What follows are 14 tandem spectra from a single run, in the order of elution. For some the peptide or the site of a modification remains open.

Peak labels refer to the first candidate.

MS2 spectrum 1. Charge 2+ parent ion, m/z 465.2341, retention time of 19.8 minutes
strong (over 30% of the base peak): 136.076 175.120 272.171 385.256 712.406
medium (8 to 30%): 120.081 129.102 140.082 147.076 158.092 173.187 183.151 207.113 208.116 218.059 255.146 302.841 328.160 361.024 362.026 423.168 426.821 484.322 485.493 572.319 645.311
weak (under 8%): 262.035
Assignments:
  158.092 y1-NH3
  175.120 y1
  218.059 b2
  255.146 y2-NH3
  272.171 y2
  328.160 int. NNV
  385.256 y3
  484.322 y4
  712.406 y6
Putative peptide: GC[Carbamidomethyl]NNVLPR
Confidence: 0.99
Cleavage: one end was not made by the enzyme; Stretches of unproven order: G1-C2

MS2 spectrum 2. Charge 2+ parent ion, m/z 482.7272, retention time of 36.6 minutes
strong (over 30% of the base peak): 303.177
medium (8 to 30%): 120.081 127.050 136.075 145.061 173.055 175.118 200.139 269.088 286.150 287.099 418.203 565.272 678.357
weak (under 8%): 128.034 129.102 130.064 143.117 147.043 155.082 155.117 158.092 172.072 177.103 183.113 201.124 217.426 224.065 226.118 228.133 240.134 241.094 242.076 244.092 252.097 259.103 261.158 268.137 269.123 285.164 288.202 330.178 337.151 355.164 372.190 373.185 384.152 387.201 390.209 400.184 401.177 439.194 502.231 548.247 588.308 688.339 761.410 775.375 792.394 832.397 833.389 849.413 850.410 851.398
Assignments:
  120.081 immonium F
  145.061 a2
  158.092 y1-NH3
  172.072 int. GN
  173.055 b2
  175.118 y1
  200.139 int. NL-CO
  228.133 int. NL
  244.092 int. DQ
  259.103 a3
  261.158 int. LF
  269.088 b3-H2O
  285.164 y2-H2O
  286.150 y2-NH3
  287.099 b3
  303.177 y2
  372.190 a4
  400.184 b4
  401.177 y3-NH3
  418.203 y3
  548.247 y4-NH3
  565.272 y4
  678.357 y5
  775.375 y6-NH3
  792.394 y6
  832.397 y7-NH3
  849.413 y7
Putative peptide: N[Deamidated]GNLFDQR
Confidence: 0.98
Stretches of unproven order: none

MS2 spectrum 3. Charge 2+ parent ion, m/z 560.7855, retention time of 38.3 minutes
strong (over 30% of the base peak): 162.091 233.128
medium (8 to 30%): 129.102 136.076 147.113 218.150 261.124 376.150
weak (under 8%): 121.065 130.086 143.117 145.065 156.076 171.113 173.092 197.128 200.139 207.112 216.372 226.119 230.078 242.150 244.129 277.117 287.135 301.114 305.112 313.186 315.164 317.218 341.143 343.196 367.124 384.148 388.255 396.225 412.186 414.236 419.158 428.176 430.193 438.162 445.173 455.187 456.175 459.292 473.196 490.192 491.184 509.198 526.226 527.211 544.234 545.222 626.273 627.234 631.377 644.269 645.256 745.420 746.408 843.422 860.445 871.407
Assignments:
  129.102 y1-H2O
  130.086 y1-NH3
  136.076 immonium Y
  143.117 int. AV-CO
  147.113 y1
  171.113 int. AV
  173.092 int. AT
  200.139 y2-H2O
  218.150 y2
  226.119 int. ATA-H2O
  230.078 int. DN
  233.128 a2
  242.150 int. AAV
  244.129 int. ATA
  261.124 b2
  287.135 int. NAT
  301.114 int. DNA
  313.186 int. AAVA
  315.164 int. ATAA
  317.218 y3
  343.196 int. TAAV
  376.150 b3
  388.255 y4
  459.292 y5
  490.192 b4
  631.377 y7
  644.269 b6-H2O
  645.256 b6-NH3
  745.420 y8
  843.422 y9-NH3
  860.445 y9
Putative peptide: [Delta:H(2)C(2)]-AYDNATAAVAK
Confidence: 0.85
Other contenders: anything else (prob. 0.15)
Stretches of unproven order: A1-Y2, A5-T6

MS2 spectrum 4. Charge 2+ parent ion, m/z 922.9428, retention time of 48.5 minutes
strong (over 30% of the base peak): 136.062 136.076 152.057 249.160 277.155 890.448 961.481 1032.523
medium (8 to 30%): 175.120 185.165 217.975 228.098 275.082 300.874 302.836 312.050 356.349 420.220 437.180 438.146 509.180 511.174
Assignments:
  136.076 immonium Y
  175.120 y1
  249.160 a2
  275.082 int. C[Carbamidomethyl]N
  277.155 b2
  438.146 int. C[Carbamidomethyl]NY
  509.180 int. C[Carbamidomethyl]NYA
  890.448 y8
  961.481 y9
  1032.523 y10
Putative peptide: YLVC[Carbamidomethyl]NYAAPGNYVGQR
Confidence: 0.90
Stretches of unproven order: Y1-L2, V3-Y6, P9-Q15

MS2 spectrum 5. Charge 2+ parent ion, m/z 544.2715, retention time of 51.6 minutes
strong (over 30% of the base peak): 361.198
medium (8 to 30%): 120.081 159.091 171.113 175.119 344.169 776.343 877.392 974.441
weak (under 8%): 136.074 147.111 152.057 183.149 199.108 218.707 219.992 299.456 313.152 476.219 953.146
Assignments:
  159.091 immonium W
  171.113 int. PT-CO
  175.119 y1
  183.149 a2
  199.108 int. PT
  344.169 y2-NH3
  361.198 y2
  476.219 y3
  776.343 y5
  877.392 y6
  974.441 y7
Putative peptide: IPTNWDWR
Confidence: 0.99
Cleavage: one end was not made by the enzyme; Stretches of unproven order: N4-W5

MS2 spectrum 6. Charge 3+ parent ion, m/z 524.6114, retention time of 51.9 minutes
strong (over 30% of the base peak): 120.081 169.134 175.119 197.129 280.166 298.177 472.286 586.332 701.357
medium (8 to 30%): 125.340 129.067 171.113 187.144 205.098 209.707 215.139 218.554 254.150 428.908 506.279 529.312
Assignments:
  120.081 immonium F
  129.067 b2
  169.134 int. PV-CO
  175.119 y1
  187.144 int. TI-CO
  197.129 int. PV
  205.098 int. FG
  215.139 int. TI
  280.166 int. PVT-H2O
  298.177 int. PVT
  472.286 y4
  529.312 y5
  586.332 y6
  701.357 y7
Putative peptide: GAPVTIFGQN[Deamidated]GGPTVR
Confidence: 0.85
Other contenders: anything else (prob. 0.15)
Stretches of unproven order: G1-A2, P3-Q9, P13-V15

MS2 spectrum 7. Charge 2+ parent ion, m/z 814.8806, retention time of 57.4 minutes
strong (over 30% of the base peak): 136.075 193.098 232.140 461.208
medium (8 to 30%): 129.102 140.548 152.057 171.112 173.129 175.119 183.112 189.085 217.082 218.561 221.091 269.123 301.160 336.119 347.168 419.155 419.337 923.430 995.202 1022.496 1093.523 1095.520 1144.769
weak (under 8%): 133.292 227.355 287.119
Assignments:
  136.075 immonium Y
  171.112 int. VA
  175.119 y1
  189.085 int. DT-CO
  193.098 a2
  217.082 int. DT
  221.091 b2
  232.140 y2
  336.119 b3
  347.168 y3
  419.155 b4-H2O
  461.208 y4
  923.430 y8
  1022.496 y9
  1093.523 y10
Putative peptide: GYDTVAVFSIDNN[Deamidated]GR
Confidence: 0.99
Stretches of unproven order: G1-Y2, T4-V5, F8-D11

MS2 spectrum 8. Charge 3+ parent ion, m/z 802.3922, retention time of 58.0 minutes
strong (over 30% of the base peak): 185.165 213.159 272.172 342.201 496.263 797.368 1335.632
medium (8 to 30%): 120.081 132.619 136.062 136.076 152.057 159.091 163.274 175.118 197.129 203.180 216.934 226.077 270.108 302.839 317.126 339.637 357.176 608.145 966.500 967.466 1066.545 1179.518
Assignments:
  159.091 immonium W
  175.118 y1
  185.165 a2
  213.159 b2
  270.108 int. PGD
  272.172 y2
  317.126 int. NMA
  342.201 b3
  357.176 int. EIN
  496.263 y4
  797.368 y6
  967.466 y8
  1066.545 y9
  1335.632 y12
Putative peptide: LVEINMAGNQPGDVGLWN[Deamidated]SHPR
Confidence: 0.90
Stretches of unproven order: L1-V2, I4-Q10, P11-D13, G15-L16, W17-N18, S19-H20

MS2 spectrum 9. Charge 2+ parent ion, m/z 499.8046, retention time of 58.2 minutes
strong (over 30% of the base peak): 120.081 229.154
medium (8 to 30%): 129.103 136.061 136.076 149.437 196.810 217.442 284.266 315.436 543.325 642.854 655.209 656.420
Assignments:
  120.081 immonium F
  229.154 y2
  543.325 b5
  656.420 b6
Putative peptide: KPLGFINPL
Confidence: 0.80
Other contenders: anything else (prob. 0.20)

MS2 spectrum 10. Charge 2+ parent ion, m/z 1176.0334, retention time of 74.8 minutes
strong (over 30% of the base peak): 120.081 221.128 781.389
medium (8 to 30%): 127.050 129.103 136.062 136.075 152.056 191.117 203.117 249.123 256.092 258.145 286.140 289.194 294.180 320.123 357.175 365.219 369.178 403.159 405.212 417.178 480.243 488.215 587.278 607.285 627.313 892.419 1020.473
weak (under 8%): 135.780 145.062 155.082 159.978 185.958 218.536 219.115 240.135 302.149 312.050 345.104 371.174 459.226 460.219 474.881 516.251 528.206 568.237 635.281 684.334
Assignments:
  120.081 immonium F
  129.103 y1-H2O
  155.082 int. PG
  191.117 int. AF-CO
  219.115 int. AF
  221.128 a2
  249.123 b2
  286.140 int. N[Deamidated]GI
  294.180 y2
  302.149 int. PGF
  320.123 int. FN[Deamidated]G
  345.104 int. NDD
  357.175 int. N[Deamidated]GIA
  365.219 y3
  403.159 b4-H2O
  417.178 int. PGFD
  480.243 y4
  488.215 int. PGFDA
  587.278 b6-H2O
  627.313 y5
  635.281 int. PGFDAF
  684.334 y6
  781.389 y7
  892.419 y8-NH3
  1020.473 y9-NH3
Putative peptide: TFN[Deamidated]GIAAFNDDFQQPGFDAFK
Confidence: 0.85
Other contenders: anything else (prob. 0.15)
Stretches of unproven order: T1-F2, N3-Q14, F20-K21

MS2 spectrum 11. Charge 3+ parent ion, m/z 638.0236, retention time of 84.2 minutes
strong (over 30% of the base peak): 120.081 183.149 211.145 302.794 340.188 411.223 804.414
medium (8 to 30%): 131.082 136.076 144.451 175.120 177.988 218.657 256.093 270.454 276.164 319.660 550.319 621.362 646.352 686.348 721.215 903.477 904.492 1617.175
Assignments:
  120.081 immonium F
  175.120 y1
  183.149 a2
  211.145 b2
  276.164 y2
  340.188 int. PLE
  411.223 int. PLEA
  550.319 b5
  621.362 b6
  646.352 y5
  686.348 int. PLEAFQ
  804.414 y7
  903.477 y8
Putative peptide: [Delta:H(2)C(2)]-ALPLEAFQLVSAEQLTR
Confidence: 0.85
Other contenders: anything else (prob. 0.15)
Stretches of unproven order: A1-L2, P3-E5, F7-L9, S11-A12, E13-L15

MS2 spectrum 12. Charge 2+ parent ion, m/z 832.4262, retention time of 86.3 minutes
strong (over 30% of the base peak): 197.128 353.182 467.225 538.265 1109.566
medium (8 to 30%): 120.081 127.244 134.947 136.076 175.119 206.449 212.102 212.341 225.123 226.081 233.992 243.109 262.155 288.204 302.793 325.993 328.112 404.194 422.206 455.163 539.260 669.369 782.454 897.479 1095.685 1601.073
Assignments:
  120.081 immonium F
  175.119 y1
  225.123 b2-NH3
  243.109 int. QN
  288.204 y2
  328.112 int. PDD
  353.182 b3-NH3
  467.225 b4-NH3
  538.265 b5-NH3
  669.369 y5
  782.454 y6
  897.479 y7
  1109.566 y9
Putative peptide: QLQNAPDDIFSFIR
Confidence: 0.90
Cleavage: one end was not made by the enzyme; Stretches of unproven order: Q1-A5, P6-D7, F10-F12

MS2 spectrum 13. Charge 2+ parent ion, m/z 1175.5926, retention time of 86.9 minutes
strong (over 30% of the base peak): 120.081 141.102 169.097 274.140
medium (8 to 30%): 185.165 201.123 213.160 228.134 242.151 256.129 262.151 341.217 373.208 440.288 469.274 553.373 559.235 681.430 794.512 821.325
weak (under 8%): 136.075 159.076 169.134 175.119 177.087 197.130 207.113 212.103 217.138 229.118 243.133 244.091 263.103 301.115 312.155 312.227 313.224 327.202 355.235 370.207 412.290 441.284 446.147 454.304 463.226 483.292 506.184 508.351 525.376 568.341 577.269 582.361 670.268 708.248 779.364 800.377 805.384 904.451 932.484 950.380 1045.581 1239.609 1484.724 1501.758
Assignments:
  120.081 immonium F
  141.102 int. PA-CO
  159.076 y2-H2O
  169.097 int. PA
  169.134 int. VP-CO
  177.087 y2
  185.165 a2
  197.130 int. VP
  201.123 int. LS
  213.160 b2
  228.134 int. VGA
  229.118 int. DI
  242.151 int. LQ
  243.133 int. IE
  244.091 int. DQ
  256.129 y3-H2O
  263.103 int. FD
  274.140 y3
  312.227 b3
  327.202 int. VVGA
  341.217 int. VGAL
  355.235 int. LQL
  370.207 int. GALQ
  373.208 y4
  412.290 a5
  440.288 b5
  525.376 a6
  553.373 b6
  681.430 b7
  794.512 b8
  1484.724 b14-NH3
  1501.758 b14
Putative peptide: IVVGALQLSDDQFDIESFVPAS
Confidence: 0.99
Cleavage: one end was not made by the enzyme; Stretches of unproven order: I1-V2, G4-A5, S9-D14, I15-F18, A21-S22

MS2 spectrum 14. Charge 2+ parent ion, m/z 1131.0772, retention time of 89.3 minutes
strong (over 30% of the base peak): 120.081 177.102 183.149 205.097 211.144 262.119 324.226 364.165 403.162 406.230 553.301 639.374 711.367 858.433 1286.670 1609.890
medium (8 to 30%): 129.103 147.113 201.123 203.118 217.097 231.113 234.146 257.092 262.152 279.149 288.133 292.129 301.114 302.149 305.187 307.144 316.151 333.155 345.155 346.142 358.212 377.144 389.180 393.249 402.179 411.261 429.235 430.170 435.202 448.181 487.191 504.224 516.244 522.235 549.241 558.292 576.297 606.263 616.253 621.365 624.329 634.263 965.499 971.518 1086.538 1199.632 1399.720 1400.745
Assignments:
  120.081 immonium F
  129.103 y1-H2O
  147.113 y1
  177.102 a2
  183.149 int. PL-CO
  201.123 int. LS
  205.097 b2
  211.144 int. PL
  234.146 y2
  262.119 b3
  301.114 int. GAN[Deamidated]G
  302.149 int. GFP
  305.187 y3
  316.151 int. SLD
  324.226 int. PLL
  333.155 b4
  358.212 int. FPL
  406.230 y4
  411.261 int. PLLS
  429.235 int. LSLD
  430.170 b5-H2O
  448.181 b5
  487.191 b6-H2O
  553.301 y5
  624.329 y6
  634.263 b7-H2O
  639.374 int. PLLSLD
  711.367 y7
  858.433 y8
  971.518 y9
  1086.538 y10
  1199.632 y11
  1286.670 y12
  1399.720 y13
  1609.890 y15
Putative peptide: GFGAN[Deamidated]GFPLLSLDIFSAFTASK
Confidence: 0.90
Stretches of unproven order: G1-F2, G6-F7, P8-L9

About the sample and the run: Digestion of the proteins employed trypsin. Acquired on Q Exactive HF.